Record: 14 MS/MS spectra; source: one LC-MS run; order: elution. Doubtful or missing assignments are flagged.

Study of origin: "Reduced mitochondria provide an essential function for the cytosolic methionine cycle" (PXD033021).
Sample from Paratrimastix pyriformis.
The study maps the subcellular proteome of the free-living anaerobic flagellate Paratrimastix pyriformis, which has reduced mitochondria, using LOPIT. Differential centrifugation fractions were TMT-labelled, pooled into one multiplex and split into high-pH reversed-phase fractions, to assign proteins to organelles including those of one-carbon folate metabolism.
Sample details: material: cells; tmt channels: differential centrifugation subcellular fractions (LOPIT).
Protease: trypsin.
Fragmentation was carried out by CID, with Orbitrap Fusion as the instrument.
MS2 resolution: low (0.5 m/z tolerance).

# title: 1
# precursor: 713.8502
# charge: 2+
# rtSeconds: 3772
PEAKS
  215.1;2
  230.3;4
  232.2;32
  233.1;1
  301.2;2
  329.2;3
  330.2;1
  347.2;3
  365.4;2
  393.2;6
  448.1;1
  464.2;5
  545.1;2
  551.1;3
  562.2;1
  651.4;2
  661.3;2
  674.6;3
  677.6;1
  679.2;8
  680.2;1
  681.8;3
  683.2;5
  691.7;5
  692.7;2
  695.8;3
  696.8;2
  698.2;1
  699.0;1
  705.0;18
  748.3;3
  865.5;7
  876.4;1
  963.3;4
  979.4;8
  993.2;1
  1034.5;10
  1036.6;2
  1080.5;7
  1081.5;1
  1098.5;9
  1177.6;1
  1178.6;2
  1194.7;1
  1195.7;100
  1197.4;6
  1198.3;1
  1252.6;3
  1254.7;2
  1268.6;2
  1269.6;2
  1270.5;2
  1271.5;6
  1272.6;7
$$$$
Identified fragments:
b(8) 1195.7
y(2) 232.2
p-H2O++ 705.0
y(9) 1034.5
b(6) 979.4
b(4) 679.2
b(5) 865.5
b(7) 1080.5
b(1) 393.2
b(2) 464.2
y(8) 963.3
y(3) 347.2
b(9) 1252.6
y(3)-H2O 329.2
y(6) 748.3
b(8)-NH3 1178.6
b(7) isotope 1081.5
b(4) isotope 680.2
Peptide: (+229.16)-YASQWNTN(+0.98)GR
Match probability: 99%
Modifications: a TMT 6/10/11-plex tag on the N-terminus and deamidation on N8; Formula: C59[13C]4H92N17[15N]O20; Monoisotopic mass: 1425.6840 Da; Matched intensity: 70%; Bonds covered: 8 of 9

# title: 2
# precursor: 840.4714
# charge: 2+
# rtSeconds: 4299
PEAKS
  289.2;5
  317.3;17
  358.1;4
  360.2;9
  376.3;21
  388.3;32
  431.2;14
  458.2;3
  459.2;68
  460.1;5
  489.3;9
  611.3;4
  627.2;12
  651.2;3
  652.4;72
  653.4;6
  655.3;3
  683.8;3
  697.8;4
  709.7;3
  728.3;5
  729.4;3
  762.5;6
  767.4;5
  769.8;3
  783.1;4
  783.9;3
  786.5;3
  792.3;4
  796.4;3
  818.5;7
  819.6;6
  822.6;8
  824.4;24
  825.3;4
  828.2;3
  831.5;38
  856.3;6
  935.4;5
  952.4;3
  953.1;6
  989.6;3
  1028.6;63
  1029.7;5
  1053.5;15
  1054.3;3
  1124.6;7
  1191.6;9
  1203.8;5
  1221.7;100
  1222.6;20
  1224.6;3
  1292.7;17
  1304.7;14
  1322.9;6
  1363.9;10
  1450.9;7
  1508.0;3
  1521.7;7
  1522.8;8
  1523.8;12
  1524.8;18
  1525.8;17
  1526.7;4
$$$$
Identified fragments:
y(9) 1221.7
y(3) 652.4
b(3) 459.2
b(9) 1028.6
p-H2O++ 831.5
b(2) 388.3
y(5) 824.4
y(1) 376.3
y(9) isotope 1222.6
b(1) 317.3
y(10) 1292.7
y(7) 1053.5
b(11) 1304.7
a(3) 431.2
b(5) 627.2
y(11) 1363.9
y(2) 489.3
b(10) 1191.6
a(2) 360.2
y(8) 1124.6
y(3) isotope 653.4
b(6) 728.3
b(9) isotope 1029.7
y(4) 767.4
b(3) isotope 460.1
a(1) 289.2
y(9)-H2O 1203.8
y(9)++ 611.3
y(5) isotope 825.3
y(6) 952.4
b(6) isotope 729.4
Peptide: (+229.16)-SAAPATQGDYLK(+229.16)
Match probability: 99%
Modifications: a TMT 6/10/11-plex tag on the N-terminus and a TMT 6/10/11-plex tag on K12; Formula: C69[13C]8H124N16[15N]2O23; Monoisotopic mass: 1678.9296 Da; Matched intensity: 77%; Bonds covered: 11 of 11

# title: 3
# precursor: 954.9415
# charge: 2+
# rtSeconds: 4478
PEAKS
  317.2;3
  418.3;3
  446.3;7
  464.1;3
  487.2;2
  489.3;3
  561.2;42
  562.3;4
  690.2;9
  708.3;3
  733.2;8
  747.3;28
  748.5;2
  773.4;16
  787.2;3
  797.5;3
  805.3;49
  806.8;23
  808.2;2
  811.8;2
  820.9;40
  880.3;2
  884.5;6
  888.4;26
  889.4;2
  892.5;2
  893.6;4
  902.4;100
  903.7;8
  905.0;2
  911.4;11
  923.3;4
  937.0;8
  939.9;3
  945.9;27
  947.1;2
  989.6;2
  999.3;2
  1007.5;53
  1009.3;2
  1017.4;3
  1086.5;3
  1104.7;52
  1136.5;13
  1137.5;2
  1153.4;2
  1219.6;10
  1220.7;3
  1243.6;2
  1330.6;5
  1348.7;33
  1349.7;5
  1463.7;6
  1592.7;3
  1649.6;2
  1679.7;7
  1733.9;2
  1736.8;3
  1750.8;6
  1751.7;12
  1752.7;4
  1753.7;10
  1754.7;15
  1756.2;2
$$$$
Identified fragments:
y(5) 902.4
b(7) 1007.5
y(7) 1104.7
b(5) 805.3
b(3) 561.2
b(10)++ 820.9
y(9) 1348.7
b(9)++ 747.3
p-H2O++ 945.9
y(4) 773.4
b(8) 1136.5
y(8) 1219.6
b(4) 690.2
b(2) 446.3
y(5)-H2O 884.5
y(10) 1463.7
y(9)-H2O 1330.6
y(9) isotope 1349.7
b(3) isotope 562.3
a(2) 418.3
y(11) 1592.7
b(1) 317.2
y(6) 1017.4
y(8) isotope 1220.7
b(5)-H2O 787.2
y(7)-H2O 1086.5
b(8) isotope 1137.5
b(7)-H2O 989.6
b(6) 892.5
Peptide: (+229.16)-SEDEDSDEK(+229.16)FYS
Match probability: 99%
Modifications: a TMT 6/10/11-plex tag on the N-terminus and a TMT 6/10/11-plex tag on K9; Formula: C76[13C]8H123N15[15N]2O33; Monoisotopic mass: 1907.8678 Da; Matched intensity: 73%; Bonds covered: 10 of 11

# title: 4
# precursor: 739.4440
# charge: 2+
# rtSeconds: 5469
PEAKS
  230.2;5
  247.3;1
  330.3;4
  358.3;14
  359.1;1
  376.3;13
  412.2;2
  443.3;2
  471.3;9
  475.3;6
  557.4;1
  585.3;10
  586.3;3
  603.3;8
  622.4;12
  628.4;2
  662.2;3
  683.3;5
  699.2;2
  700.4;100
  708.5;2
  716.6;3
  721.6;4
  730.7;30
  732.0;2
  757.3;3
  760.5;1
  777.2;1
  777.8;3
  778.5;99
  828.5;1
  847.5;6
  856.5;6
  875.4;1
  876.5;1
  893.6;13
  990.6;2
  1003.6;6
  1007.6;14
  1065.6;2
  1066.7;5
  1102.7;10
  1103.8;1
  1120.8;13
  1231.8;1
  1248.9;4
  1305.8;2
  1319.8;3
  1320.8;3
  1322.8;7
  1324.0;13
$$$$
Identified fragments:
b(4) 700.4
y(5) 778.5
p-H2O++ 730.7
b(1) 358.3
y(7) 1007.6
y(8) 1120.8
y(1) 376.3
y(6) 893.6
y(3) 622.4
b(3) 585.3
b(8) 1102.7
b(2) 471.3
y(2) 475.3
b(6) 856.5
b(7) 1003.6
b(4)-NH3 683.3
a(1) 330.3
y(4) 721.6
b(5) 757.3
b(3) isotope 586.3
a(2) 443.3
b(1) isotope 359.1
b(8) isotope 1103.8
a(3) 557.4
Peptide: (+229.16)-QINN(+0.98)GVFVK(+229.16)
Match probability: 99%
Modifications: a TMT 6/10/11-plex tag on the N-terminus, deamidation on N4 and a TMT 6/10/11-plex tag on K9; Formula: C62[13C]8H114N14[15N]2O18; Monoisotopic mass: 1476.8706 Da; Matched intensity: 82%; Bonds covered: 8 of 8

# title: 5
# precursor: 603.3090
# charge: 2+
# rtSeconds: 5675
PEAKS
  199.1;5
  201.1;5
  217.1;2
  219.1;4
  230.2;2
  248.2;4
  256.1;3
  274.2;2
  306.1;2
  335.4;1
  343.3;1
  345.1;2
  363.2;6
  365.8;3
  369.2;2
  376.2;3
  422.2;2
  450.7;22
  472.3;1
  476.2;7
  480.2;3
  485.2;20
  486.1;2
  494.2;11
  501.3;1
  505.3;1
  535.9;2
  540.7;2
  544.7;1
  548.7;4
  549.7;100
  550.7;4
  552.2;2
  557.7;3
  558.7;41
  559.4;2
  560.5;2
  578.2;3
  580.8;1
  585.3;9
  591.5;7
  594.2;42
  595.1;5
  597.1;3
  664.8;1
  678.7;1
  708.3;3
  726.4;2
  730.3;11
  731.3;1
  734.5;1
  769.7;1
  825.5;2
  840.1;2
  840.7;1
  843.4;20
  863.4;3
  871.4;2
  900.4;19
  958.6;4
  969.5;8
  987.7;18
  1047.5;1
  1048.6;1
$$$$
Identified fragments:
p-H2O++ 594.2
b(5) 843.4
b(6) 900.4
b(7) 987.7
b(4) 730.3
b(7)-H2O 969.5
y(5) 476.2
y(4) 363.2
y(2)-H2O 201.1
y(2) 219.1
y(8) 863.4
y(3) 306.1
b(5)-H2O 825.5
y(4)-H2O 345.1
b(4) isotope 731.3
Peptide: (+229.16)-IEEELGSEA
Match probability: 99%
Modifications: a TMT 6/10/11-plex tag on the N-terminus; Formula: C48[13C]4H85N10[15N]O21; Monoisotopic mass: 1204.6026 Da; Matched intensity: 33%; Bonds covered: 5 of 8

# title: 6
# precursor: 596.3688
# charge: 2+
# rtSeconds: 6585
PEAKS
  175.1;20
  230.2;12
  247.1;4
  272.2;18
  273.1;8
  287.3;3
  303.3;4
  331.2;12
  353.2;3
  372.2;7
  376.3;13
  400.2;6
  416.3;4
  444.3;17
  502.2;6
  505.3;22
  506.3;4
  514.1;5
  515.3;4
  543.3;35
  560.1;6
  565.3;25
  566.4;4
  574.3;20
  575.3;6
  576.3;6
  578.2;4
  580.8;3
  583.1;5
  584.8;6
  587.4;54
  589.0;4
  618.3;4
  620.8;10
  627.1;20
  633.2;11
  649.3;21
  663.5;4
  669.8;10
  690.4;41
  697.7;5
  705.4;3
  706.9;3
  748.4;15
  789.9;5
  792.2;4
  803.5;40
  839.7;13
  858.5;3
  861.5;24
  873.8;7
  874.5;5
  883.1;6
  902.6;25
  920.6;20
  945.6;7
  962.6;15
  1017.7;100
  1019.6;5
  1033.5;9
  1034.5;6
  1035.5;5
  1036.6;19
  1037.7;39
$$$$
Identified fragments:
b(7) 1017.7
p-H2O++ 587.4
b(4) 690.4
b(5) 803.5
b(3) 543.3
b(6) 902.6
y(7) 861.5
y(5) 649.3
y(1) 175.1
b(2) 444.3
y(6) 748.4
b(1) 331.2
y(3)-NH3 372.2
a(2) 416.3
a(1) 303.3
Peptide: (+229.16)-TLVFIVDR
Match probability: 99%
Modifications: a TMT 6/10/11-plex tag on the N-terminus; Formula: C53[13C]4H95N12[15N]O14; Monoisotopic mass: 1190.7226 Da; Matched intensity: 49%; Bonds covered: 7 of 7

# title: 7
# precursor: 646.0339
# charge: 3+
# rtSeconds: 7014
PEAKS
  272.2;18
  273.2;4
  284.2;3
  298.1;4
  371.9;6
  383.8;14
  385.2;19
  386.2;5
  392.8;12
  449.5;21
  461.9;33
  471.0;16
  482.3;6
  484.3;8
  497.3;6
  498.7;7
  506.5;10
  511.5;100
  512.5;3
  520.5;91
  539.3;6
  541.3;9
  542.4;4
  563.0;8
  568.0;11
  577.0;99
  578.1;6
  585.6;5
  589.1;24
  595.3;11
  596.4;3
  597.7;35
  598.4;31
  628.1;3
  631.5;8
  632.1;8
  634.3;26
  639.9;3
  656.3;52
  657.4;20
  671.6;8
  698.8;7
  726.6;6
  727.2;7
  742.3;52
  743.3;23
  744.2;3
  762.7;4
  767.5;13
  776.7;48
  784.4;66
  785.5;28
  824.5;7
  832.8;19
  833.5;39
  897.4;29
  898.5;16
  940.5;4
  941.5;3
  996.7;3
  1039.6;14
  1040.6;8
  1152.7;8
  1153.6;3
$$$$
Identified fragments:
b(7)-H2O++ 511.5
b(8)++ 577.0
b(7)++ 520.5
y(7) 784.4
b(4) 742.3
y(6) 656.3
b(12)++ 776.7
y(11)++ 597.7
y(8) 897.4
b(4) isotope 743.3
y(8)++ 449.5
y(6) isotope 657.4
y(3) 385.2
b(13)++ 832.8
y(2) 272.2
y(8) isotope 898.5
b(6)++ 471.0
b(7) 1039.6
b(12)-H2O++ 767.5
y(7)++ 392.8
b(3) 595.3
b(8)-H2O++ 568.0
y(5) 541.3
y(4) 484.3
y(12)++ 671.6
b(8) 1152.7
b(7) isotope 1040.6
y(9)++ 498.7
b(2) 482.3
y(3) isotope 386.2
b(6) 940.5
y(5) isotope 542.4
y(9) 996.7
b(8) isotope 1153.6
b(3) isotope 596.4
Peptide: (+229.16)-HDLFPTVIQN(+0.98)GVLPR
Match probability: 98%
Modifications: a TMT 6/10/11-plex tag on the N-terminus and deamidation on N10; Formula: C86[13C]4H143N22[15N]O24; Monoisotopic mass: 1935.0781 Da; Matched intensity: 73%; Bonds covered: 11 of 14

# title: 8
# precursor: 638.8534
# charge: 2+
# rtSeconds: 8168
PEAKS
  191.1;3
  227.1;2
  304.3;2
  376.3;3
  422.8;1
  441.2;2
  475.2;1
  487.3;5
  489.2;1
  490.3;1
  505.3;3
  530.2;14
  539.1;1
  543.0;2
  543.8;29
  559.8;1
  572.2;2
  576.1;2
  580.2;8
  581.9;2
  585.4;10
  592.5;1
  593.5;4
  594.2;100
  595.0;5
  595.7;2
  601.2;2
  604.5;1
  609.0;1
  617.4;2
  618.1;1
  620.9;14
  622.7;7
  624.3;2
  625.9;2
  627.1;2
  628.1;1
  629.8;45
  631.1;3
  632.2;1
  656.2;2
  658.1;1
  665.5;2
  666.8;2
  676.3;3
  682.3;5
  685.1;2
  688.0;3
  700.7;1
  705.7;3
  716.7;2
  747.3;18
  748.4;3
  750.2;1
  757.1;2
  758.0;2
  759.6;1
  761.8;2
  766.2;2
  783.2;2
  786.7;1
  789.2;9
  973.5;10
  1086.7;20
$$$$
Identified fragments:
p-H2O++ 629.8
b(8) 1086.7
b(5) 747.3
y(5) 530.2
b(7) 973.5
y(2) 191.1
b(4) 676.3
b(5) isotope 748.4
y(6) 601.2
Peptide: (+229.16)-AFLDAPELTA
Match probability: 99%
Modifications: a TMT 6/10/11-plex tag on the N-terminus; Formula: C56[13C]4H94N11[15N]O18; Monoisotopic mass: 1275.6914 Da; Matched intensity: 30%; Bonds covered: 4 of 9

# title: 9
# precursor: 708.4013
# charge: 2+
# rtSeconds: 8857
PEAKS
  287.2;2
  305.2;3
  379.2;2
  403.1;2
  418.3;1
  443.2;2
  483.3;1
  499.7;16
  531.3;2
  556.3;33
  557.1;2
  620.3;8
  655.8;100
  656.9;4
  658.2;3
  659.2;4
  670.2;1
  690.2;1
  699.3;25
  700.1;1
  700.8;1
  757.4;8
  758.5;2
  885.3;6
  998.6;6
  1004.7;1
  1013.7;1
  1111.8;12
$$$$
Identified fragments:
p-H2O++ 699.3
b(8) 1111.8
b(5) 757.4
b(7) 998.6
b(6) 885.3
y(6) 659.2
y(3) 305.2
b(4) 658.2
y(4) 418.3
Peptide: (+229.16)-DAELVQLLQAS
Match probability: 99%
Modifications: a TMT 6/10/11-plex tag on the N-terminus; Formula: C59[13C]4H107N14[15N]O21; Monoisotopic mass: 1414.7870 Da; Matched intensity: 27%; Bonds covered: 5 of 10

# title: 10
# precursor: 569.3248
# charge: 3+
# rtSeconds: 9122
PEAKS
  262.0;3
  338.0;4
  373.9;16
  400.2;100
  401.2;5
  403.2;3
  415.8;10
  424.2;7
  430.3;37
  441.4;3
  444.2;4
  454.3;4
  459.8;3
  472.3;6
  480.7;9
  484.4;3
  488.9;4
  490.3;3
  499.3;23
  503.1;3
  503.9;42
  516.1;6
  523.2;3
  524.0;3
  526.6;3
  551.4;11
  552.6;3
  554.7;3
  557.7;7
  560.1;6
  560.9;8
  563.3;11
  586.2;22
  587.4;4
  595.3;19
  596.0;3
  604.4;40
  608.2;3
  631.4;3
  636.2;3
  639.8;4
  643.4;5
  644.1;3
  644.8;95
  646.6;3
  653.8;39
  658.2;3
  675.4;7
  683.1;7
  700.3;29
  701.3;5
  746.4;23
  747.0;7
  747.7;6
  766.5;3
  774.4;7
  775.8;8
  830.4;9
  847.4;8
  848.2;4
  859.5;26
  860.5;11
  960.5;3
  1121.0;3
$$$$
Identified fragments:
y(4) 400.2
b(10)-H2O++ 644.8
b(7)++ 503.9
b(3) or b(9)++ 604.4
b(10)++ 653.8
b(6)++ 430.3
y(7) 700.3
b(6) 859.5
y(5) 499.3
b(5) 746.4
y(6) 586.2
b(9)-H2O++ 595.3
b(5)++ 373.9
b(6) isotope 860.5
p-H2O+++ 563.3
y(8)-NH3 830.4
y(9)++ 480.7
b(8)++ 560.9
y(8) 847.4
b(4) 675.4
y(8)++ 424.2
y(7) isotope 701.3
y(4) isotope 401.2
y(8) isotope 848.2
y(9) 960.5
b(13)++ 766.5
Peptide: (+229.16)-FNLAALFNSVPGAR
Match probability: 99%
Modifications: a TMT 6/10/11-plex tag on the N-terminus; Formula: C76[13C]4H125N20[15N]O20; Monoisotopic mass: 1704.9514 Da; Matched intensity: 78%; Bonds covered: 8 of 13

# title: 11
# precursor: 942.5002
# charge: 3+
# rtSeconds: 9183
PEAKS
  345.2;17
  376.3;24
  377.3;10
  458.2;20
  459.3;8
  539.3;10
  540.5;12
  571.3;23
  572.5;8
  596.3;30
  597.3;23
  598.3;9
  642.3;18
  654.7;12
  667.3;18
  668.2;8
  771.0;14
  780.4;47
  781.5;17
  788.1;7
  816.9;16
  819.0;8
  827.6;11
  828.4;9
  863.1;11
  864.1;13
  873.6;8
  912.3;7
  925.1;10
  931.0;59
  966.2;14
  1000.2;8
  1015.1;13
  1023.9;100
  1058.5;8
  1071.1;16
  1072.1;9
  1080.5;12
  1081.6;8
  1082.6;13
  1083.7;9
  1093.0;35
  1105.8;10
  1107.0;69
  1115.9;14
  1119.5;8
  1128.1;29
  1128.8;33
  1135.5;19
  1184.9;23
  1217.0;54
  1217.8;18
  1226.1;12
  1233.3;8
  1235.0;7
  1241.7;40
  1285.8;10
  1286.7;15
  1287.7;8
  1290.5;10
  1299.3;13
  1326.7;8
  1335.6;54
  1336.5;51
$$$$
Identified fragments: none made
Peptide: unknown

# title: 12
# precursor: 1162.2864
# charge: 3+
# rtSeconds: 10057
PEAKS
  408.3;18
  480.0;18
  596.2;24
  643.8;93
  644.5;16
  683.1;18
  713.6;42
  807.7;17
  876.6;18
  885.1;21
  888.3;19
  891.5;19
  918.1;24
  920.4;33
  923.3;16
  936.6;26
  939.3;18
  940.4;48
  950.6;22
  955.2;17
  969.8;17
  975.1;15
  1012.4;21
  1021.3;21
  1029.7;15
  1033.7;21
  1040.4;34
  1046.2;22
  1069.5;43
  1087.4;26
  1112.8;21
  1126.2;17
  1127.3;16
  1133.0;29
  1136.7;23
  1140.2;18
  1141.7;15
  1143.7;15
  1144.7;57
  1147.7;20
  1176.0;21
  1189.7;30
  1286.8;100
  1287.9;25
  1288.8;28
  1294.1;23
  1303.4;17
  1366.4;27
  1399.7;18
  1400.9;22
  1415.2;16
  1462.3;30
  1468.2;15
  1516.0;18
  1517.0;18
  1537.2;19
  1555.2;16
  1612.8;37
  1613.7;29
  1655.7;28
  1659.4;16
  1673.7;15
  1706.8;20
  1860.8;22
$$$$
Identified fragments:
y(11) 1286.8
y(11)++ 643.8
b(5) 713.6
b(14) 1612.8
b(8) 1040.4
y(10) 1189.7
b(14) isotope 1613.7
b(29)++ 1655.7
y(16)++ 936.6
y(11) isotope 1287.9
y(15)++ 888.3
Peptide: (+229.16)-DAPAEPETPSGPSFPLFDLPPELLNHVLVR selected as M+1
Match probability: 90%
Modifications: a TMT 6/10/11-plex tag on the N-terminus; Formula: C158[13C]4H248N37[15N]O47; Monoisotopic mass: 3482.8289 Da; Matched intensity: 29%; Bonds covered: 7 of 29

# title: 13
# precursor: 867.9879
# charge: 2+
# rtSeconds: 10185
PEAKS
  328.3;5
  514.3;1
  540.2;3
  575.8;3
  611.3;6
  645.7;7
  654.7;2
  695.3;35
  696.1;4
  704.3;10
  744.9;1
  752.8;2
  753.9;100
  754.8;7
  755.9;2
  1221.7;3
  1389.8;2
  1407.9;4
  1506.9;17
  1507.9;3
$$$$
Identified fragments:
b(13) 1506.9
y(3) 328.3
b(12) 1407.9
b(10) 1221.7
b(13) isotope 1507.9
b(12)-H2O 1389.8
y(5) 514.3
Peptide: (+229.16)-YALC(+57.02)SALAAASVVPL
Match probability: 60%

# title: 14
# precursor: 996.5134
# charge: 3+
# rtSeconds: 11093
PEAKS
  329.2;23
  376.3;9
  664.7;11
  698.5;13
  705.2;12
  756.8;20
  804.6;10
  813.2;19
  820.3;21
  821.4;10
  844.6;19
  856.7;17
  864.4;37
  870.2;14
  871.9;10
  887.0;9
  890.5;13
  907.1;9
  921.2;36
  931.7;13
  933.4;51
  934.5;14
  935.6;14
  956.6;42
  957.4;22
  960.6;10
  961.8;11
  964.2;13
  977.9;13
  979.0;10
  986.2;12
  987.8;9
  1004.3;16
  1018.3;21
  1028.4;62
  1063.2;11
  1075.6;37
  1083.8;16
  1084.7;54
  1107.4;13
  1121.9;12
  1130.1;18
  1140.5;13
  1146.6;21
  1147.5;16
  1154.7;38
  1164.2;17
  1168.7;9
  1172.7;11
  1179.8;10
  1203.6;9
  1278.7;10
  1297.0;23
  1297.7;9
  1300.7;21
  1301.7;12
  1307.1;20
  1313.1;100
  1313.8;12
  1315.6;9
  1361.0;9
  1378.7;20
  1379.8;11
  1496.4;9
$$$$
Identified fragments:
b(23)++ 1313.1
y(8) 933.4
b(16)++ 956.6
y(10) 1075.6
b(14)++ 864.4
b(15)++ 921.2
b(1) 329.2
y(11) 1146.6
y(7) 820.3
y(9) 1004.3
y(11) isotope 1147.5
y(8) isotope 934.5
y(6) 705.2
y(7) isotope 821.4
Peptide: (+229.16)-VPPDPFLTC(+57.02)ASVDVLAAALDENVMGR selected as M+1
Match probability: 90%
Modifications: a TMT 6/10/11-plex tag on the N-terminus and carbamidomethylation on C9; Formula: C128[13C]4H213N32[15N]O41S2; Monoisotopic mass: 2985.5143 Da; Matched intensity: 36%; Bonds covered: 9 of 25